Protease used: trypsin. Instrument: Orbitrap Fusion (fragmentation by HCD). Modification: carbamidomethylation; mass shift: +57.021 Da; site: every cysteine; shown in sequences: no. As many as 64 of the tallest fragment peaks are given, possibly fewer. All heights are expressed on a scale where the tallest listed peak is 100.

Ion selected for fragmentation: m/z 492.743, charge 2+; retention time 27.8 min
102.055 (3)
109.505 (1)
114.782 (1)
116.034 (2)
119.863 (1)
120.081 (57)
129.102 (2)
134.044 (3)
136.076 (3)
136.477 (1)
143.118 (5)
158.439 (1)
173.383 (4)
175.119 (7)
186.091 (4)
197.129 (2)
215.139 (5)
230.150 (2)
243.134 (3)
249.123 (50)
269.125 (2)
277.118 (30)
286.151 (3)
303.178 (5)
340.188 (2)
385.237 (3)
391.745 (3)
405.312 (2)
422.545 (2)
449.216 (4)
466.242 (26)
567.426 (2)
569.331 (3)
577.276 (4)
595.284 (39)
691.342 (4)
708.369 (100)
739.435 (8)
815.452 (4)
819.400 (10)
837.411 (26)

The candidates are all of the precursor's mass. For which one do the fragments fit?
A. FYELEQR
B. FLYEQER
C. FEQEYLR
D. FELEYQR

D
b and y ions that find a matching peak: 3 for A, 2 for B, 4 for C and 7 for D.

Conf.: 99%
What each peak is: {"y1 +R": 175.119, "y2 +Q": 303.178, "y3 +Y": 466.242, "y4 +E": 595.284, "y5 +L": 708.369, "y6 +E": 837.411, "b2 +FE": 277.118, "y2-NH3": 286.151, "y3-NH3": 449.216, "y4-H2O": 577.276, "y5-NH3": 691.342, "y6-H2O": 819.400, "a2": 249.123, "int(EL-CO)": 215.139, "int(EL)": 243.134, "Imm-E": 102.055, "Imm-F": 120.081, "Imm-Y": 136.076}